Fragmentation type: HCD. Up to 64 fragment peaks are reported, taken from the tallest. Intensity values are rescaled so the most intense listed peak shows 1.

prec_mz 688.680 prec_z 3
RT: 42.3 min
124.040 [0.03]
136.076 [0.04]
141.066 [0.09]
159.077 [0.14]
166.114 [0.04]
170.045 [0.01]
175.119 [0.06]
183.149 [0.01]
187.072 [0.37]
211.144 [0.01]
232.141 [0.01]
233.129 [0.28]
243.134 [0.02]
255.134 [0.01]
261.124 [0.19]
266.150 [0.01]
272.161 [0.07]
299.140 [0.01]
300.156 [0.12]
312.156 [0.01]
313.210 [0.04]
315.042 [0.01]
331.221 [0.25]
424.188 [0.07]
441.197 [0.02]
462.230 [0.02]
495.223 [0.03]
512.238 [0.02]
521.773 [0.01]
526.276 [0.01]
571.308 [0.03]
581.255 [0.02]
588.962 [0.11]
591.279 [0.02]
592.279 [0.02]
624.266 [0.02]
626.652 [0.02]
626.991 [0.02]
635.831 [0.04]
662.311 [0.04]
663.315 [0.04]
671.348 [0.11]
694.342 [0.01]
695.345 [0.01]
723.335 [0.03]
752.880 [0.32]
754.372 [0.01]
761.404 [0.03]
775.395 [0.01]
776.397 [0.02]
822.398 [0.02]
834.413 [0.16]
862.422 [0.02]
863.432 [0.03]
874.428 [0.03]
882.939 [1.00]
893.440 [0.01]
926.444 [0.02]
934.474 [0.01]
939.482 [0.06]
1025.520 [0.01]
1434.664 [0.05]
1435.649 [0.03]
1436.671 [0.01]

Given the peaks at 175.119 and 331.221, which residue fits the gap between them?
The spacing comes out at 156.102. That corresponds to arginine (R), residue mass 156.101.

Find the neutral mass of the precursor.
Using (m/z − 1.00728) × 3, the mass is 2063.018 Da.

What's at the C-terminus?
Arginine [R].

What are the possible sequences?
- GEIPYYAEVVATNNPDRR (99%)

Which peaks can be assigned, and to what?
175.119 = y1 | 331.221 = y2 | 166.114 = y2++ | 521.773 = y9++ | 571.308 = y10++ | 635.831 = y11++ | 671.348 = y12++ | 752.880 = y13++ | 834.413 = y14++ | 882.939 = y15++ | 588.962 = y15+++ | 939.482 = y16++ | 626.652 = y16+++ | 187.072 = b2 | 300.156 = b3 | 723.335 = b6 | 313.210 = y2-H2O | 526.276 = y4-NH3 | 926.444 = y8-NH3 | 1025.520 = y9-NH3 | 874.428 = y15-NH3++ | 159.077 = a2 | 272.161 = a3 | 695.345 = a6 | 183.149 = int(IP-CO) | 211.144 = int(IP) | 233.129 = int(PY-CO) | 243.134 = int(EI) | 261.124 = int(PY) | 424.188 = int(PYY) | 495.223 = int(PYYA) | 624.266 = int(PYYAE) | 136.076 = immonium Y | 626.991 = y16+++ isotope